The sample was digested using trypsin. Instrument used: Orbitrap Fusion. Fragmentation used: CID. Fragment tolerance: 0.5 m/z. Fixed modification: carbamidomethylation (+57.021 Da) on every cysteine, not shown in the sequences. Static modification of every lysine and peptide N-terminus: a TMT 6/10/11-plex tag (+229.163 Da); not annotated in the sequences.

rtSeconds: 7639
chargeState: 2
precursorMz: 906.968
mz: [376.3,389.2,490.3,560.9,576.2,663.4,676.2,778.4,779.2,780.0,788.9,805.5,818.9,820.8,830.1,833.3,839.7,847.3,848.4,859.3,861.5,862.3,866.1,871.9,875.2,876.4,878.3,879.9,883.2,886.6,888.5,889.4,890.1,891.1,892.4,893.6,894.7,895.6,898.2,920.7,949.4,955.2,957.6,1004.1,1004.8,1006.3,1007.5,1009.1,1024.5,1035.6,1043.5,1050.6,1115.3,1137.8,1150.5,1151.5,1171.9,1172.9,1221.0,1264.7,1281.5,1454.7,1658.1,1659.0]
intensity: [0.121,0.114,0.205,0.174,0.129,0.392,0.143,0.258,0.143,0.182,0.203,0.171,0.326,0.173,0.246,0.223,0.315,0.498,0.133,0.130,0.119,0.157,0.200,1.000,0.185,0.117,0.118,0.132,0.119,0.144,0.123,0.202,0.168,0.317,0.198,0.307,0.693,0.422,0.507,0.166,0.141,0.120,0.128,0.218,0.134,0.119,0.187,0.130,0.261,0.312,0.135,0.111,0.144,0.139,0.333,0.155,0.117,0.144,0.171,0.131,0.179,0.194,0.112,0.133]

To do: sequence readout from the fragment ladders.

With a charge of 2+, the precursor at m/z 906.968 amounts to 1811.921 Da as a neutral molecule.

y series | from C-terminus | start H2O + H+ (19.018):
y1 376.3: +357.3 = K(+229.16)
y 663.4: +287.1 = possibly M + R, or T + W
y 778.4: +115.0 = D
y 893.6: +115.2 = D
y 1024.5: +130.9 = M
y 1454.7: +430.2 = a gap, left open
Remainder from the last y ion to MH+: 358.2 = E with the terminal +229.16

Start at 1.007 (a proton) and follow the b series from the N-terminus:
b2 490.3: +489.3 = possibly E + M, or F + L/I, or L/I + M(+15.99), or P + Y, after taking off the terminal +229.16
b3 676.2: +185.9 = W
b 1035.6: +359.4 = a gap, left open
b 1150.5: +114.9 = D

From b 490.3, y 1454.7 and the neutral mass: 131.1 = M
From b 676.2, y 1024.5 and the neutral mass: 113.2 = L/I

Combined: EMWLMDD{287.1}K. These steps give only the mass of each gap. Each L may be isoleucine.

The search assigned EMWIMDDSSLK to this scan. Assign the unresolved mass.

SSL accounts for the 287.1 gap (calc. 287.148).
The peptide's calculated mass is 1811.920 Da.

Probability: 99%
Peak annotations: 376.3 is y(1) | 490.3 is b(2) | 663.4 is y(4) | 676.2 is b(3) | 778.4 is y(5) | 893.6 is y(6) | 898.2 is prec-H2O²⁺ | 1007.5 is y(7)-NH3 or a(6) | 1024.5 is y(7) | 1035.6 is b(6) | 1150.5 is b(7) | 1151.5 is b(7) 13C | 1454.7 is y(10)